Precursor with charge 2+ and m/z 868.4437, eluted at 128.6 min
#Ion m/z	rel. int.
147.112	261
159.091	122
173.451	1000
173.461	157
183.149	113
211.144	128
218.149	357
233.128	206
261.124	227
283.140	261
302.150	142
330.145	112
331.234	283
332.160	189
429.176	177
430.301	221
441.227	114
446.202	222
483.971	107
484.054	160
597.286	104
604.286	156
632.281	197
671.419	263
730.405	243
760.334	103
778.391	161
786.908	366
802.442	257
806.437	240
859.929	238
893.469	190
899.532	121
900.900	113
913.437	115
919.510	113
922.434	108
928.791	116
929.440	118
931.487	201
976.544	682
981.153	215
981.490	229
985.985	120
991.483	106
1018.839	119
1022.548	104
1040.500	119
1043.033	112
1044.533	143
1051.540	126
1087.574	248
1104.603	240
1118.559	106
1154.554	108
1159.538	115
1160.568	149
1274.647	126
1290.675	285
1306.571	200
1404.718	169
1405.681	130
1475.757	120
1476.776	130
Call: YPANWQGLNFDVLAK 99%
Modifications: none
Formula: C82H118N20O22
Monoisotopic mass: 1734.8730 Da
Bonds covered: 12 of 14
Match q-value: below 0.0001
Protein's organism: [Clostridium] asparagiforme
Order taken from the database: N9-D11
What each peak is:
m/z 147.112: y1
m/z 159.091: W immonium
m/z 218.149: y2
m/z 233.128: a2
m/z 261.124: b2
m/z 283.140: internal-PAN
m/z 331.234: y3
m/z 332.160: b3
m/z 429.176: b4-NH3
m/z 430.301: y4
m/z 446.202: b4
m/z 604.286: a5
m/z 632.281: b5
m/z 760.334: b6
m/z 778.391: y14-NH3(2+)
m/z 786.908: y14(2+)
m/z 806.437: y7
m/z 859.929: precursor-NH3(2+)
m/z 919.510: y8
m/z 976.544: y9
m/z 1087.574: y10-NH3
m/z 1104.603: y10
m/z 1290.675: y11
m/z 1306.571: b11
m/z 1404.718: y12
m/z 1475.757: y13

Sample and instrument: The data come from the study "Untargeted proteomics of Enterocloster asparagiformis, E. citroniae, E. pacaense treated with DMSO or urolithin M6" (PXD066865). The sample: material: cell lysate; treatment: vehicle (DMSO); time: 4 h. Proteolysis: trypsin. Which instrument? Orbitrap Fusion.